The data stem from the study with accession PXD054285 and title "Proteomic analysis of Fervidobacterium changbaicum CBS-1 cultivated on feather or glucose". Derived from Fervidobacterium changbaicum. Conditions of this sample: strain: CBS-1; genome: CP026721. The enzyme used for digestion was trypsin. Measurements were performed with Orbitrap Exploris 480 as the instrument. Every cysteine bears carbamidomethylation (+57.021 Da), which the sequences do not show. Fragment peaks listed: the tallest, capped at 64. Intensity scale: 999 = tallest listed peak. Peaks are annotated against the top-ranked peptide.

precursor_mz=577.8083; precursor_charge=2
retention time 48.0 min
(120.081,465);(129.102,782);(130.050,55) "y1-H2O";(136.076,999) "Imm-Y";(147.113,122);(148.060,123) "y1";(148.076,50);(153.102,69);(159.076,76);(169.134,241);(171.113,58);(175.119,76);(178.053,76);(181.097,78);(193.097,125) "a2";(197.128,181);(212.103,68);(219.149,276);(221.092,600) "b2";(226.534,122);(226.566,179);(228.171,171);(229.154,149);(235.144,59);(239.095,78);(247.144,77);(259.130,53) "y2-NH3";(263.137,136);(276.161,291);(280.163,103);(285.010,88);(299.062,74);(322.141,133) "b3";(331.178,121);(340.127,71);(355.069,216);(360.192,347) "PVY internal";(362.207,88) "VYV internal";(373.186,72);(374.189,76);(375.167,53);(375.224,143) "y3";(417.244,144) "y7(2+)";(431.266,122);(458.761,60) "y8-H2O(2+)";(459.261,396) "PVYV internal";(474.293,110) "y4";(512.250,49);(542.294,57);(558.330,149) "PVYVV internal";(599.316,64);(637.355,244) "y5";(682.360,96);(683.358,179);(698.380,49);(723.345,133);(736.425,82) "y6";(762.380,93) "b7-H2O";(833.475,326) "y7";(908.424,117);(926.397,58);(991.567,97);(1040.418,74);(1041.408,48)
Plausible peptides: {"YGTPVYVVKE": "very strong, 99%"}
Molecular formula: C55H83N11O16
Calculated monoisotopic mass: 1153.6019 Da
Precursor mass error: +0.1 ppm
Share of listed intensity explained: 42%
Cleavages seen: 7 of 9
Protein match: Intracellular sulfur oxidation protein (CBS1_01895, A0ABX5QQL2)
Species: Fervidobacterium changbaicum
Neutral mass: 1153.602 Da
Peptide ends: one end was not made by the enzyme